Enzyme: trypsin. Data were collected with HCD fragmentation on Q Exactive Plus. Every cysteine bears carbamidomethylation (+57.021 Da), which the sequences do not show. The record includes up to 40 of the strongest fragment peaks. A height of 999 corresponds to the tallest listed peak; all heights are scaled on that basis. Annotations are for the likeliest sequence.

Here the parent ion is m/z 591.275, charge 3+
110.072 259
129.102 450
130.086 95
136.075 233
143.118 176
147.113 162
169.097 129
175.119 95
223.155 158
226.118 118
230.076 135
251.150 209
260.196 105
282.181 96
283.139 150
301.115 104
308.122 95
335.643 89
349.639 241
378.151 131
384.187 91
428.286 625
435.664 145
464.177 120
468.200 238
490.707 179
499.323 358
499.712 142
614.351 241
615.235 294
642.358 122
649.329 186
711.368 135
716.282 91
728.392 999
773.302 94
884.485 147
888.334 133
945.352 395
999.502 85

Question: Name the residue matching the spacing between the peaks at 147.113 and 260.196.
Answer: Taking the difference yields 113.083, in agreement with leucine or isoleucine (L/I), residue mass 113.084.

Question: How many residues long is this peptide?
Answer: Number of residues: 17.

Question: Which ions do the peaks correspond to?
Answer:
  147.113 y1
  260.196 y2
  428.286 y4
  499.323 y5
  614.351 y6
  728.392 y7
  884.485 y9
  999.502 y10
  251.150 b2
  468.200 b4
  615.235 b5
  308.122 b5(2+)
  716.282 b6
  773.302 b7
  888.334 b8
  945.352 b9
  129.102 y1-H2O
  130.086 y1-NH3
  711.368 y7-NH3
  349.639 b6-H2O(2+)
  378.151 b7-H2O(2+)
  435.664 b8-H2O(2+)
  464.177 b9-H2O(2+)
  223.155 a2
  169.097 int AP
  230.076 int ND
  282.181 int PAL
  301.115 int NDA
  110.072 immonium H

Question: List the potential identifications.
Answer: HICGM[Oxidation]TGDGVNDAPALK [0.99]

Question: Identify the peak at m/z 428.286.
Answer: The signal at m/z 428.286 is annotated y4: the last 4 residues (PALK), charge 1+.

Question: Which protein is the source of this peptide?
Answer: Plasma membrane ATPase (AXG93_1731s1010, A0A176VW81), residues 751 to 767 (other genes whose proteins hold it: 23).